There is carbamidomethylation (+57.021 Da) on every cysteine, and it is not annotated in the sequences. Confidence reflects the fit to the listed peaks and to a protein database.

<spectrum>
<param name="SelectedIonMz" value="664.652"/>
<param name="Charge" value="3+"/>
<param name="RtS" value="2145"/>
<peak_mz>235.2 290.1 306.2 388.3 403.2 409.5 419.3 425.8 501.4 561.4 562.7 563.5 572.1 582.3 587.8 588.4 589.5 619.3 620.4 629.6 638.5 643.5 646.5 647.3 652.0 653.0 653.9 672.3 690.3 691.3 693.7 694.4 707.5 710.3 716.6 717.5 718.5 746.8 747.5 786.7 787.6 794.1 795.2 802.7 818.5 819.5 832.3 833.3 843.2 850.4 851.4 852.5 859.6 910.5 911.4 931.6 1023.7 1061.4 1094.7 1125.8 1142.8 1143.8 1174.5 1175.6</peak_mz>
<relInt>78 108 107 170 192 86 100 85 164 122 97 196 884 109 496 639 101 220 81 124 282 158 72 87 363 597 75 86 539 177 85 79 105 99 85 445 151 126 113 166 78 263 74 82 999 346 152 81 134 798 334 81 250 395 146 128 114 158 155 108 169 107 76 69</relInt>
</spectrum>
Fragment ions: {"388.3": "y3 +LQK", "501.4": "y4 +L", "588.4": "y5 +S", "717.5": "y6 +E", "818.5": "y7 +T", "931.6": "y8 +L", "1142.8": "y10 +PN", "572.1": "y10(2+)", "652.0": "y11(2+) +C", "716.6": "y12(2+) +E", "290.1": "b2 +CE", "403.2": "b3 +L", "561.4": "b5 +SA", "690.3": "b6 +E", "850.4": "b7 +C", "1061.4": "b9 +PN", "1174.5": "b10 +L", "587.8": "b10(2+)", "638.5": "b11(2+) +T", "859.6": "b15(2+)", "707.5": "y12-H2O(2+)", "672.3": "b6-H2O", "832.3": "b7-H2O", "794.1": "b14-H2O(2+)", "589.5": "y5 13C", "691.3": "b6 13C", "718.5": "y6 13C", "819.5": "y7 13C", "833.3": "b7-H2O 13C", "851.4": "b7 13C", "1143.8": "y10 13C", "1175.6": "b10 13C"}
Plausible peptides: {"CELSAECPNLTESLLQK": "99%"}
Bond coverage: 12 of 16
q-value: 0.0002
Organism: Rattus norvegicus

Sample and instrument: The material is from Rattus norvegicus. Recorded for this sample: strain: Brown Norway; material: retina. Protein digestion was performed with trypsin. These spectra were measured on LTQ Orbitrap Velos. Fragment tolerance: 0.5 m/z.